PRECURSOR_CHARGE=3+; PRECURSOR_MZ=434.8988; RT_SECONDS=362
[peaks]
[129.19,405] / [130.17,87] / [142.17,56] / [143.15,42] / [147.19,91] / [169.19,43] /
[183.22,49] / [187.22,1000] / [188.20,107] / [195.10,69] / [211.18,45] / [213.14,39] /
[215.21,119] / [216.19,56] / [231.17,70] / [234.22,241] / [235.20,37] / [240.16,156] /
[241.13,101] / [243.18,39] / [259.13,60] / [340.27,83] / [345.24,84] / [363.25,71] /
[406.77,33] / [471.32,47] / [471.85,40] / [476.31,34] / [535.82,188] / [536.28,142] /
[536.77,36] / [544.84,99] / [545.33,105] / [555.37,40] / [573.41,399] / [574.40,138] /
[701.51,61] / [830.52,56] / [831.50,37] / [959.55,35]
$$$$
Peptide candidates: {"TIEEEKPIESK": "high"}
Mods: none | Molecular formula: C56H95N13O22 | Theoretical neutral mass: 1301.6715 Da | Error: +2.4 ppm | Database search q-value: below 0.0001 | Organism: Nitrosopumilus maritimus
Peak annotations: 187.22 is a2; 129.19 is y1-H2O; 573.41 is y5; 234.22 is y2; 574.40 is y5 iso1; 215.21 is b2; 544.84 is y9 2+; 147.19 is y1; 345.24 is y3-H2O; 363.25 is y3; 701.51 is y6; 830.52 is y7; 555.37 is y5-H2O; 831.50 is y7 iso1; 959.55 is y8; 476.31 is y4; 406.77 is y7-H2O 2+

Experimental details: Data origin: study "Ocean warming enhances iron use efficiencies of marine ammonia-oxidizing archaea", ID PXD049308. Sample source (organism): Nitrosopumilus maritimus SCM1. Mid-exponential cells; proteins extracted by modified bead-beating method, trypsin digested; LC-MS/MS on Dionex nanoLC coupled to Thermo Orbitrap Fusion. Sample conditions: strain: SCM1; material: whole cells; medium: trace metal clean medium with 1 mM ammonia. Proteins were proteolysed with trypsin. Source instrument: Orbitrap Fusion. Expect fragment mass errors of up to 0.5 m/z.